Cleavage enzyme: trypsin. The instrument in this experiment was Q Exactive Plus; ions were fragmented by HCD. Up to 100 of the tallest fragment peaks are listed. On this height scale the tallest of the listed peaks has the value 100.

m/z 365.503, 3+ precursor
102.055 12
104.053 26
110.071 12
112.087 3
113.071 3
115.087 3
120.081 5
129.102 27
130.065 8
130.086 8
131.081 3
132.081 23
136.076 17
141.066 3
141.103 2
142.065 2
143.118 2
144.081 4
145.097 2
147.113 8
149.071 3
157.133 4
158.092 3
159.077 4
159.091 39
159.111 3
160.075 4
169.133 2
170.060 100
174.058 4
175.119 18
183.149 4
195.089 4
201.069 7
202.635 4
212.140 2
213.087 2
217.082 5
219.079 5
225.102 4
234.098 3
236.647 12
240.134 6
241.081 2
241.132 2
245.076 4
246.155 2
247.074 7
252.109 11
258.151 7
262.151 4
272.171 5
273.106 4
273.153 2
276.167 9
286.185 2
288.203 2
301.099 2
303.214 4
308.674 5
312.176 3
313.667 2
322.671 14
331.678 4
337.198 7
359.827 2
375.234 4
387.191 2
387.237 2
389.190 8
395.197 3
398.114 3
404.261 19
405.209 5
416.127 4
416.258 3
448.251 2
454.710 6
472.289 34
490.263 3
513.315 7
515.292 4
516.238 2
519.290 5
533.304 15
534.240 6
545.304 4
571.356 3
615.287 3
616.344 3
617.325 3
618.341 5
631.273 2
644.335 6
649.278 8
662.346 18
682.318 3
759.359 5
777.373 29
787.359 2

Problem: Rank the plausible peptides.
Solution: WMDEETRK
Certainty: near certain

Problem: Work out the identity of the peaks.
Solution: immonium W (159.09) | y6 (777.37) | y1-H2O (129.10) | immonium M (104.05) | y3 (404.26) | y5 (662.35) | y4 (533.30) | y5-H2O^2+ (322.67) | immonium E (102.06) | y1-NH3 (130.09) | y6^2+ (389.19) | y1 (147.11) | y4-H2O^2+ (258.15) | y7^2+ (454.71) | y5-H2O (644.34) | y6-H2O (759.36) | y2 (303.21) | y3^2+ (202.64) | y5^2+ (331.68) | y4-H2O (515.29) | immonium R-NH3 (112.09) | internal-EETR (516.24) | y2-NH3 (286.19) | y3-NH3 (387.24) | parent-NH3^3+ (359.83)

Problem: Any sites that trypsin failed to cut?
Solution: Missed cleavage count: 1; located after R7.

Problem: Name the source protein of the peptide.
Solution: Endothelin-converting enzyme 1 (ECE1, P42892), residues 484 to 491.